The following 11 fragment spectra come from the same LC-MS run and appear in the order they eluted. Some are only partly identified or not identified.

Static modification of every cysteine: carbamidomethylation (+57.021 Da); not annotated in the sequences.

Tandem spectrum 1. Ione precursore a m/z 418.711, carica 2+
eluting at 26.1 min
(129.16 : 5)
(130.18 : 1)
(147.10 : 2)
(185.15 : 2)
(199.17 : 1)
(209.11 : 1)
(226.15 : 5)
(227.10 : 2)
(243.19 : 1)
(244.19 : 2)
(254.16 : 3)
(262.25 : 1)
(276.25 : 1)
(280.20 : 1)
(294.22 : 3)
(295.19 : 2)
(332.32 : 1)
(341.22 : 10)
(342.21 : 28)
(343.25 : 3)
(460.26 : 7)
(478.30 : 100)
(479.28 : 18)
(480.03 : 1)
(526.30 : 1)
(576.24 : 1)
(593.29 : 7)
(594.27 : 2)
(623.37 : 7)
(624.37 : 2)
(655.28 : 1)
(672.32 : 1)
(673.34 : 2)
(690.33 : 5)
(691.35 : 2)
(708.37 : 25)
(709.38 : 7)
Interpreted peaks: y1+ 147.10 | y2+ 294.22 | y4+ 478.30 | y5+ 593.29 | y6+ 708.37 | b2+ 244.19 | y1-H2O+ 129.16 | y4-H2O+ 460.26 | b2-H2O+ 226.15 | b3-H2O+ 341.22 | b3-NH3+ 342.21 | b6-NH3+ 673.34 | y4+ M+1 479.28 | y5+ M+1 594.27 | y6+ M+1 709.38
Likeliest peptide: KDDPSFK
Confidence: 90%
Elemental formula: C37H57N9O13 | Matched intensity: 84%

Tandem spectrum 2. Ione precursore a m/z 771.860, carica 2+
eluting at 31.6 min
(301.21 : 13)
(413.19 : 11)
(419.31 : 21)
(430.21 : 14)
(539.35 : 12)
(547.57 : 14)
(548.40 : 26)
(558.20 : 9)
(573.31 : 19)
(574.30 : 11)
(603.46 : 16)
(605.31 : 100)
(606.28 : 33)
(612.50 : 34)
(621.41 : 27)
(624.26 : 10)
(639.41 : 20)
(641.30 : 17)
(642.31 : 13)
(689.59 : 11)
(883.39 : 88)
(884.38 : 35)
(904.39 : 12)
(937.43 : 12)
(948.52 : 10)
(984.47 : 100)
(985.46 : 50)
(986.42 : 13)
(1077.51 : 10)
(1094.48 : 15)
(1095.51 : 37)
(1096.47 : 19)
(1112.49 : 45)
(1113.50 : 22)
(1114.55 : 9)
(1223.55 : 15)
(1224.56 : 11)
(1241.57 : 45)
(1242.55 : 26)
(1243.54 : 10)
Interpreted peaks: nothing assigned
Likeliest peptide: unknown

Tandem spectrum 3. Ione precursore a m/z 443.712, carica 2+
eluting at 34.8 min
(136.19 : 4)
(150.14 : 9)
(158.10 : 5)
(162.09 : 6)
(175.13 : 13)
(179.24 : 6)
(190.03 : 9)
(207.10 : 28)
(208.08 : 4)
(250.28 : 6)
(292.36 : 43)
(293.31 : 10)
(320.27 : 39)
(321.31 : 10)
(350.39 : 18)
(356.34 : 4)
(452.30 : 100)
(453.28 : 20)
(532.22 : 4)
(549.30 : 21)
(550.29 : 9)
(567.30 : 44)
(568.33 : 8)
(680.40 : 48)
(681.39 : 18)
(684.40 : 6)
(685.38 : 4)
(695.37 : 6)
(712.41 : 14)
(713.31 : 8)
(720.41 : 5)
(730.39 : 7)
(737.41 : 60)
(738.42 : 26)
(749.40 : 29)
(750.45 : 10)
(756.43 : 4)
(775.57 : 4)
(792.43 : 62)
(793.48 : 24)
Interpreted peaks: nothing assigned
Likeliest peptide: unknown

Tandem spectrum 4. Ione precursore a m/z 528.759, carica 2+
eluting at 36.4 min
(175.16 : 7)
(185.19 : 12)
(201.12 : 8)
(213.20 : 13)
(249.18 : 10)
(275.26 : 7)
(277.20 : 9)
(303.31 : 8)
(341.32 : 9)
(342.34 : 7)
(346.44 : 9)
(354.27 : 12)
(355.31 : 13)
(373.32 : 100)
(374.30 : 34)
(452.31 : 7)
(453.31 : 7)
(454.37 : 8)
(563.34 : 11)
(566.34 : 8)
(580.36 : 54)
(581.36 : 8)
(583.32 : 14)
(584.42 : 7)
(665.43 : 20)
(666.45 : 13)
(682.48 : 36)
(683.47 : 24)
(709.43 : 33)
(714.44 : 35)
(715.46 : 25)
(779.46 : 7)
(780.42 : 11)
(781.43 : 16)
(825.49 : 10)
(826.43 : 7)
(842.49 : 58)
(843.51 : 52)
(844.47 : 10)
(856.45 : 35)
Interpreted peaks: y1+ 175.16 | y2+ 303.31 | y4+ 580.36 | y5+ 709.43 | y5++ 355.31 | y6+ 856.45 | b2+ 201.12 | y5-H2O++ 346.44 | y4-NH3+ or a5+ 563.34 | y4+ M+1 581.36
Likeliest peptide: AEFENYKR
Confidence: 85%
Could also be: other [15%]
Elemental formula: C47H69N13O15 | Matched intensity: 24% | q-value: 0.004 | Protein: Protein GrpE (grpE, Q6MGQ3)

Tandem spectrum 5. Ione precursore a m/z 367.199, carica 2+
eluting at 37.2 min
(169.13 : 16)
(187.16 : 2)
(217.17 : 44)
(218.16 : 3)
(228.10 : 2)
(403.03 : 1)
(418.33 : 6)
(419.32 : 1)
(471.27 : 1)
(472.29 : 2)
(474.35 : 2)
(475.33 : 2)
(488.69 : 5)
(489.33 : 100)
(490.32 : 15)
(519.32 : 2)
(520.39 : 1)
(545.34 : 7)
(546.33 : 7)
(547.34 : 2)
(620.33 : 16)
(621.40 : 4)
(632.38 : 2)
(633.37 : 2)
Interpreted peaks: y4+ 418.33 | y5+ 489.33 | y6+ 620.33 | a2+ 217.17 | y4+ M+1 419.32 | y5+ M+1 490.32 | y6+ M+1 621.40
Likeliest peptide: IMAGVDK
Confidence: 90%
Elemental formula: C31H56N8O10S | Matched intensity: 77% | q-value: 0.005 | Protein: Energy-dependent translational throttle protein EttA (ettA, A0A1Z3NA05)

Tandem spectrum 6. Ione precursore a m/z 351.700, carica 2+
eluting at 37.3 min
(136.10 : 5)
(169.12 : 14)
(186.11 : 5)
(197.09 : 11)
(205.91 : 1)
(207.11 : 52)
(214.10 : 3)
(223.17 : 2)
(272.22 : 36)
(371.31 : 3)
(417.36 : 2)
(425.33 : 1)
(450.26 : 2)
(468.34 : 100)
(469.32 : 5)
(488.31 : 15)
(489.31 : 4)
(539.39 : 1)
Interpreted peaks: nothing assigned
Likeliest peptide: unassigned

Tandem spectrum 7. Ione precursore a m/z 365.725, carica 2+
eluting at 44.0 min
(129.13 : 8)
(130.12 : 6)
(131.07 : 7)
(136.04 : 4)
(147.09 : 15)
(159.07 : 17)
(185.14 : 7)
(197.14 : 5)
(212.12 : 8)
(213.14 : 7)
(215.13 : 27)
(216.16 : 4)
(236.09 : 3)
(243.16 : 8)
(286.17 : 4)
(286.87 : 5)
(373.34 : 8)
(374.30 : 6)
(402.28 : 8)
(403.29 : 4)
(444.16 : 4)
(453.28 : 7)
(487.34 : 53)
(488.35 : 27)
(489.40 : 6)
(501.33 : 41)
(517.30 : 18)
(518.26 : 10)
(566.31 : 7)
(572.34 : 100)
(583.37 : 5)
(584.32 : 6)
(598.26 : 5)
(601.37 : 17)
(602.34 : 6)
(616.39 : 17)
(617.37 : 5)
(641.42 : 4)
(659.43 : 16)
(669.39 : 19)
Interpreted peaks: y1+ 147.09 | y3+ 373.34 | y5+ 501.33 | y6+ 572.34 | y6++ 286.87 | y7+ 659.43 | b2+ 159.07 | b7+ 584.32 | y1-H2O+ 129.13 | y2-NH3+ 243.16 | y7-H2O+ 641.42 | b3-H2O+ 212.12 | b6-H2O+ 453.28 | b7-H2O+ 566.31 | a2+ 131.07
Likeliest peptide: ASAGALLK
Confidence: 95%
Elemental formula: C32H59N9O10 | Matched intensity: 48% | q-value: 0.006

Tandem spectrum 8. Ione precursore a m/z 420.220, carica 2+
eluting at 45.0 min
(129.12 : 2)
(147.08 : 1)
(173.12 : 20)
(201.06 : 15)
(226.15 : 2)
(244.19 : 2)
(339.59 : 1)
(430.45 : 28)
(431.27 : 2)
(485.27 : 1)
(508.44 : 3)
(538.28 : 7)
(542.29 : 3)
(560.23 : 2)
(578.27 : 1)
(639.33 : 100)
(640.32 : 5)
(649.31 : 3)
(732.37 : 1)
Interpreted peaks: y1+ 147.08 | y2+ 244.19 | y4+ 538.28 | y5+ 639.33 | b2+ 201.06 | y1-H2O+ 129.12 | y2-H2O+ 226.15 | b5-H2O+ 578.27 | a2+ 173.12 | y5+ M+1 640.32
Likeliest peptide: TVTFM[Oxidation]PK
Confidence: 85%
Could also be: other [15%]
Elemental formula: C38H62N8O11S | Matched intensity: 78%

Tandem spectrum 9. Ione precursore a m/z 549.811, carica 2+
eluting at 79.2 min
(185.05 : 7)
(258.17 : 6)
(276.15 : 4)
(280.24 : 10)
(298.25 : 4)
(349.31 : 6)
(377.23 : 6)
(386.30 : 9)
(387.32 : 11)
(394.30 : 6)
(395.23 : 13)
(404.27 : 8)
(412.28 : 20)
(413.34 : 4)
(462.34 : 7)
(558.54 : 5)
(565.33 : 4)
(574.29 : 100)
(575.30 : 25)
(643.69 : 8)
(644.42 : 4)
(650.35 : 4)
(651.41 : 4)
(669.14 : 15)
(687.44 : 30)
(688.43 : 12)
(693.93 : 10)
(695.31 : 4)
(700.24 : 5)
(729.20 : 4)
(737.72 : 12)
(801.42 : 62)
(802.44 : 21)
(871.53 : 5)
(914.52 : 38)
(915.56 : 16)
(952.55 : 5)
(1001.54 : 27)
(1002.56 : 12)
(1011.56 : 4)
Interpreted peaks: nothing assigned
Likeliest peptide: unidentified

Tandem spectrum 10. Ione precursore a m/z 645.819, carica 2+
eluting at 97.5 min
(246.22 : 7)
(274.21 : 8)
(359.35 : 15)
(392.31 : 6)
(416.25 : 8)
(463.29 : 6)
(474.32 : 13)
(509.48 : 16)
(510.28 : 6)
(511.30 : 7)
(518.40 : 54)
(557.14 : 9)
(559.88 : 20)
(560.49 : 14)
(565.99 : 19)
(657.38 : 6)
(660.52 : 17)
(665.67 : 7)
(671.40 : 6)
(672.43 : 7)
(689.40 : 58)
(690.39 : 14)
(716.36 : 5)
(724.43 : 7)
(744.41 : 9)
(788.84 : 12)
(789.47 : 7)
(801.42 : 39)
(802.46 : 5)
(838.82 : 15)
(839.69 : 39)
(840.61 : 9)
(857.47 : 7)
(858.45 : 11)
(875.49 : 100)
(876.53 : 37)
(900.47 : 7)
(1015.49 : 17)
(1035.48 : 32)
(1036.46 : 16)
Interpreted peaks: y2+ 246.22 | y3+ 359.35 | y4+ 474.32 | y6+ 689.40 | y7+ 875.49 | y8+ 1035.48 | y8++ 518.40 | b4+ 416.25 | b6+ 716.36 | y6-H2O+ 671.40 | y6-NH3+ 672.43 | y7-H2O+ 857.47 | y7-NH3+ 858.45 | y8-H2O++ 509.48 | y9-H2O++ 565.99 | a7+ 789.47 | y6+ M+1 690.39 | y7+ M+1 876.53 | y8+ M+1 1036.46
Likeliest peptide: AALCWNTDIAR
Confidence: 98%
Elemental formula: C55H87N17O17S | Matched intensity: 62% | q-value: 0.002 | Protein: Ribose 5-phosphate isomerase B (rpiB, Q6MLK0)

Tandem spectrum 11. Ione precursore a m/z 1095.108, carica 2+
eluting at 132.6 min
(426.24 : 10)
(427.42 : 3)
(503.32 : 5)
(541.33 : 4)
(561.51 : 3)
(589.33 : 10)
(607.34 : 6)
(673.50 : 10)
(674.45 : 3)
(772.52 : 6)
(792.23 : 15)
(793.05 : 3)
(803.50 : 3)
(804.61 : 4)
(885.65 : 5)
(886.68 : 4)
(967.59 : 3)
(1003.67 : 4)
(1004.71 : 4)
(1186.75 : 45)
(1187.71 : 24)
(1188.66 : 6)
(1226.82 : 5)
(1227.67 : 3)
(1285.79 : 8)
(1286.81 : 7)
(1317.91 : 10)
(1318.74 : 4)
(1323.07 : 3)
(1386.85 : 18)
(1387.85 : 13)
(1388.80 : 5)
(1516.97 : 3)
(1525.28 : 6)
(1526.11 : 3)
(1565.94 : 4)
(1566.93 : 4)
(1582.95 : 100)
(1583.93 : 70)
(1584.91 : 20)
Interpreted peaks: nothing assigned
Likeliest peptide: unidentified

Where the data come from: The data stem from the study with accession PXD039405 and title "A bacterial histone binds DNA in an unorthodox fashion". Recorded for this sample: organism: Bdellovibrio bacteriovorus; material: cells; extract: sucrose gradient top fraction (soluble cytosolic proteins); method: LTQ Orbitrap Velos, CID, 120 min stepped gradient. Proteins were subjected to digestion with trypsin. Fragmentation = CID. Low-resolution MS/MS; allow 0.5 m/z on fragment masses.